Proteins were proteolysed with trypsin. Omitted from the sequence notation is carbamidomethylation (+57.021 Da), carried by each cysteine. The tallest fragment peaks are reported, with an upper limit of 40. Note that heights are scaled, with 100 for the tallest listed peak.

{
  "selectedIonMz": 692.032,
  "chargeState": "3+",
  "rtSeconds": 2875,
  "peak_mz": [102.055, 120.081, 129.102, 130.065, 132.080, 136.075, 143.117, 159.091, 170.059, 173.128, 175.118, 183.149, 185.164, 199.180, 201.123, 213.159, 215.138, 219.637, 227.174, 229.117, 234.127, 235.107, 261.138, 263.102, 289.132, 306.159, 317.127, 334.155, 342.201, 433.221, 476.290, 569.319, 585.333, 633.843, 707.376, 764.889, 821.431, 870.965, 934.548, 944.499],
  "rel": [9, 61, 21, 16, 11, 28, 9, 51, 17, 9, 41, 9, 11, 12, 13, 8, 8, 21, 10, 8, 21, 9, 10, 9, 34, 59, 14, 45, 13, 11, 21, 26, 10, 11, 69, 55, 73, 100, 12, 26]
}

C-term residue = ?
Arginine (R).

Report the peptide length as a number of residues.
The peptide has 17 residues.

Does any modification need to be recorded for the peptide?
None.

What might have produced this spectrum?
* WFVLDFEGEPLRPLAER [0.99]

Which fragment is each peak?
y15++ = 870.965, y14++ = 821.431, y12++ = 707.376, imm. F = 120.081, a2+ = 306.159, y13++ = 764.889, imm. W = 159.091, b2+ = 334.155, y1+ = 175.118, y16++ = 944.499, y10++ = 569.319, y8++ = 476.290, LD-CO internal = 201.123, y8-NH3+ = 934.548, b3+ = 433.221, y11++ = 633.843, VL-CO internal = 185.164, y5+ = 585.333, imm. E = 102.055, DF-CO internal = 235.107, DF internal = 263.102, LD internal = 229.117, VL internal = 213.159